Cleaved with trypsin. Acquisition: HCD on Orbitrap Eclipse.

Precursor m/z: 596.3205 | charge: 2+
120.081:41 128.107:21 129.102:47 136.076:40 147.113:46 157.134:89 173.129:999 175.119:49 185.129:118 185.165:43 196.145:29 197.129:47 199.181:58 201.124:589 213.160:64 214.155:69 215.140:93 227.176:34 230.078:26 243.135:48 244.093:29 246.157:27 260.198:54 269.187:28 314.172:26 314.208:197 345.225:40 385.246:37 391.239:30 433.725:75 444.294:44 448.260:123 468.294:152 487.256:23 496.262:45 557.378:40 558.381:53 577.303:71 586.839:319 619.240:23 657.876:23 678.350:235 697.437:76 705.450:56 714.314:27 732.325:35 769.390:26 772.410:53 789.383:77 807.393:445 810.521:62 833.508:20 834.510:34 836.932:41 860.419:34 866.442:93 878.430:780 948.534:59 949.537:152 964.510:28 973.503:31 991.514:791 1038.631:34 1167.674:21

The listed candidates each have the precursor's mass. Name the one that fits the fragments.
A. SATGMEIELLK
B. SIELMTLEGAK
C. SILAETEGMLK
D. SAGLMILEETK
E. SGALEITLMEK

SILAETEGMLK, labeled C. b and y ions with a match: 2 for A, 4 for B, 13 for C, 1 for D and 1 for E.

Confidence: very strong, 99%
Marked peaks:
173.13 → a2
991.51 → y9
878.43 → y8
201.12 → b2
807.39 → y7
678.35 → y6
314.21 → b3
448.26 → y4
185.13 → int(LA)
157.13 → int(LA-CO)
789.38 → y7-H2O
577.30 → y5
199.18 → int(IL-CO)
260.20 → y2
129.10 → y1-H2O
147.11 → y1
496.26 → y9^2
385.25 → b4
860.42 → y8-H2O
227.18 → int(IL)
973.50 → y9-H2O
391.24 → y3
314.17 → int(LAE)
487.26 → y9-H2O^2
Likely interfering peptide: IEDNFEDIITKPPVR [z=3] - y1 175.12, b2 243.14, y4 468.29, y6 697.44, y7 810.52, y9 1038.63, y10 1167.67